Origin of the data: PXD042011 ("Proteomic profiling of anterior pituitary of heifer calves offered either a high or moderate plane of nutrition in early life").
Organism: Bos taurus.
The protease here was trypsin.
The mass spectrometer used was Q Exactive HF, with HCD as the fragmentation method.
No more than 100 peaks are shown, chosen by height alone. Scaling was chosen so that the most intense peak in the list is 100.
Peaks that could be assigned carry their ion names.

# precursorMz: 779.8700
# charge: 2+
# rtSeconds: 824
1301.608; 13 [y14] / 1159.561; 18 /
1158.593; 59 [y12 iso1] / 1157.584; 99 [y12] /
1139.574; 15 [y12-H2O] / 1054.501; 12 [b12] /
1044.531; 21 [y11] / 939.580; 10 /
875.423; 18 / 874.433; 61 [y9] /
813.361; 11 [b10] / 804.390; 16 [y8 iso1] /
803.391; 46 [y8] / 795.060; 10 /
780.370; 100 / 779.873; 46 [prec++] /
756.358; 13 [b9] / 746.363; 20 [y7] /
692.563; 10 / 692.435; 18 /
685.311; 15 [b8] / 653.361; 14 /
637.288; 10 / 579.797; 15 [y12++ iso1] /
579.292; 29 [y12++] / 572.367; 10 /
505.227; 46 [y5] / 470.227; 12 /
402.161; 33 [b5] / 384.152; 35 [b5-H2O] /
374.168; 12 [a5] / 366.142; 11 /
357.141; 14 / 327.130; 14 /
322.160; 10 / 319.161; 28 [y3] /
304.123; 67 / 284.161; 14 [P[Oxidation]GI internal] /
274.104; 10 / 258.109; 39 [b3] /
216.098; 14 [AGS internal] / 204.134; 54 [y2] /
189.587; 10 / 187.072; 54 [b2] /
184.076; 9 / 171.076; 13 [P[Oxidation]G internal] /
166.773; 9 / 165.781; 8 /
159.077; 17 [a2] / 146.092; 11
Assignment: GEAGSP[Oxidation]GIAGP[Oxidation]KGEDGK (prob. 0.75)